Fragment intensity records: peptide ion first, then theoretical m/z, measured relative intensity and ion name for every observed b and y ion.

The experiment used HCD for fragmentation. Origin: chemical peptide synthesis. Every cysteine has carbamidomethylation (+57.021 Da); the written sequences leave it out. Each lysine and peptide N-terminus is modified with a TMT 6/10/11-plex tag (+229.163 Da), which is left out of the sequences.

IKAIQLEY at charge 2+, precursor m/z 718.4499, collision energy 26
	343.254 <30> <b1>
	424.208 <10> <y3>
	442.820 <90> <b4(2+)>
	506.850 <340> <b5(2+)>
	552.266 <20> <y4>
	563.392 <390> <b6(2+)>
	627.913 <1000> <b7(2+)>
	700.512 <20> <b2>
	771.549 <30> <b3>
	884.633 <80> <b4>
	1012.692 <70> <b5>
	1093.646 <40> <y7>
	1125.776 <30> <b6>

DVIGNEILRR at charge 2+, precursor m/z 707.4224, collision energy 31
	175.119 <820> <y1>
	331.220 <20> <y2>
	345.197 <260> <b1>
	444.266 <150> <b2>
	535.327 <710> <y9(2+)>
	557.350 <130> <b3>
	614.371 <60> <b4>
	620.367 <330> <b9(2+)>
	728.414 <70> <b5>
	857.457 <340> <b6>
	970.541 <270> <b7>
	1069.648 <200> <y9>
	1083.625 <160> <b8>
	1239.726 <1000> <b9>

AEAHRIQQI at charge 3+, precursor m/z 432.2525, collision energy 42
	132.102 <170> <y1>
	301.207 <470> <b1>
	319.677 <130> <b4(2+)>
	397.727 <820> <b5(2+)>
	430.250 <1000> <b2>
	433.254 <40> <y7(2+)>
	454.269 <160> <b6(2+)>
	501.287 <550> <b3>
	518.298 <220> <b7(2+)>
	582.328 <30> <b8(2+)>
	638.346 <160> <b4>
	657.404 <20> <y5>

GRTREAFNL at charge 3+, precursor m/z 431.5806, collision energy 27
	132.102 <646> <y1>
	222.150 <146> <b2(2+)>
	246.145 <229> <y2>
	350.724 <313> <b4(2+)>
	415.246 <313> <b5(2+)>
	450.764 <208> <b6(2+)>
	503.775 <62> <y8(2+)>
	524.298 <375> <b7(2+)>
	581.320 <1000> <b8(2+)>
	850.442 <42> <y7>